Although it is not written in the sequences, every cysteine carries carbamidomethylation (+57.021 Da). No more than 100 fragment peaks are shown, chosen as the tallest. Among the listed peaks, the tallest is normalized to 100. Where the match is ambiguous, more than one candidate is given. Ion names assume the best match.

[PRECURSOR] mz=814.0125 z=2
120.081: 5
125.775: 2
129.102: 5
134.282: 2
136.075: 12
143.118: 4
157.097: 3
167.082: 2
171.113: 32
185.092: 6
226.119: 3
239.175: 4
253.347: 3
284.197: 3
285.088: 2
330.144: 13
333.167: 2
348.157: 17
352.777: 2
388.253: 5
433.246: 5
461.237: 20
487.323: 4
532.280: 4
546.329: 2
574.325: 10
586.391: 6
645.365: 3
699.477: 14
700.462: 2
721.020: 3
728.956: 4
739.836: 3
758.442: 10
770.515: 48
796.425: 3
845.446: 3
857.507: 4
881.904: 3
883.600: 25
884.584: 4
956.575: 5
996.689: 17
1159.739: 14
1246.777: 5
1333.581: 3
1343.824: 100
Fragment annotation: y4 at 388.253 | y5 +V at 487.323 | y6 +V at 586.391 | y7 +L at 699.477 | y8 +A at 770.515 | y9 +I at 883.600 | y10 +L at 996.689 | y11 +Y at 1159.739 | y12 +S at 1246.777 | y13 +P at 1343.824 | y14^2 +I at 728.956 | b2 +VA at 171.113 | b3 +I at 284.197 | b8 at 857.507 | y1-H2O at 129.102 | a2 at 143.118 | internal-VG at 157.097 | internal-PS-H2O at 167.082 | internal-PS at 185.092 | internal-PSY-H2O at 330.144 | internal-PSY at 348.157 | internal-IPSY at 461.237 | internal-PSYLI at 574.325 | internal-PSYLIA at 645.365 | imm. Y at 136.075
Ranked matches:
1. VAIPSYLIALVVGALK | 99%
Mods: none
Molecular formula: C79H135N17O19
Calculated mass: 1626.0120 Da
Precursor mass error: -1.0 ppm
Share of listed intensity explained: 83%
Species: Nematostella vectensis
Measured neutral mass: 1626.010 Da
Residues whose order the peaks leave open: V1-A2, G13-K16

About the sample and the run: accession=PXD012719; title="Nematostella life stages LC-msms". The sample was sourced from Nematostella vectensis. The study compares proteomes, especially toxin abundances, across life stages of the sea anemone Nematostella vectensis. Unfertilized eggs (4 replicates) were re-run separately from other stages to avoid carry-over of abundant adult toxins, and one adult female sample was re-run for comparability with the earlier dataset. Protein cleavage by trypsin. The mass spectrometer was Q Exactive. These are deconvoluted peaks, so an ion of higher charge, the precursor included, can appear at its 1+ m/z.